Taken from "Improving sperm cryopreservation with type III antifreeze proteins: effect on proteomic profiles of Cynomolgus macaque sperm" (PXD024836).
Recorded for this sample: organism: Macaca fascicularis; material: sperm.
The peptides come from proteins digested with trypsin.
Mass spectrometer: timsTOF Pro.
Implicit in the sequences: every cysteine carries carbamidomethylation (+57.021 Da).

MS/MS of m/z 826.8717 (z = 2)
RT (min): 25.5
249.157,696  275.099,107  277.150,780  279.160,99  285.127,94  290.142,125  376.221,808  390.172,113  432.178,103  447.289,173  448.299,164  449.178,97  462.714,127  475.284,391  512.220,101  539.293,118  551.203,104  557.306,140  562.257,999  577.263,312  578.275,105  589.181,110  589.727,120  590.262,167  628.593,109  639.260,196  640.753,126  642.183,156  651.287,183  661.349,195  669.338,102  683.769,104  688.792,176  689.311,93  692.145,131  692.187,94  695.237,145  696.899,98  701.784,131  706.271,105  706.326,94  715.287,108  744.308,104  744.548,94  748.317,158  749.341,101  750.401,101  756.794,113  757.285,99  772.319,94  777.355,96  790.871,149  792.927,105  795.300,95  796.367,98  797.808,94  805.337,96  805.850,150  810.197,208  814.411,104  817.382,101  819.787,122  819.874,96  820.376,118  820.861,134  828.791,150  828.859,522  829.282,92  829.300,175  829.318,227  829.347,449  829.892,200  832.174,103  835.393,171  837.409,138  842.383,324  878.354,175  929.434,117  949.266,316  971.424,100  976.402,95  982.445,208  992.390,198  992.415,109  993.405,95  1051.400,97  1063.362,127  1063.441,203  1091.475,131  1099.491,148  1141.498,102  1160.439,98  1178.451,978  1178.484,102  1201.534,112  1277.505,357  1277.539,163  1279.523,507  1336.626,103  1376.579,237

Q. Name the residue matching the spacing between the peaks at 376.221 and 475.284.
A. Here the gap is 99.063, a match for valine (V) with its residue mass of 99.068.

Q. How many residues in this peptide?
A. Its length is 15 residues.

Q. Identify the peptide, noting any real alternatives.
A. YLVVN(deam)ADEGEPGTCK
Confidence in the match: 98%

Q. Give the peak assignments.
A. 562.257 = y5 | 748.317 = y7 | 992.390 = y9 | 1063.441 = y10 | 1178.451 = y11 | 589.727 = y11^2 | 1277.505 = y12 | 639.260 = y12^2 | 1376.579 = y13 | 688.792 = y13^2 | 277.150 = b2 | 376.221 = b3 | 475.284 = b4 | 661.349 = b6 | 1091.475 = b10 | 390.172 = y3-H2O | 1160.439 = y11-H2O | 249.157 = a2 | 447.289 = a4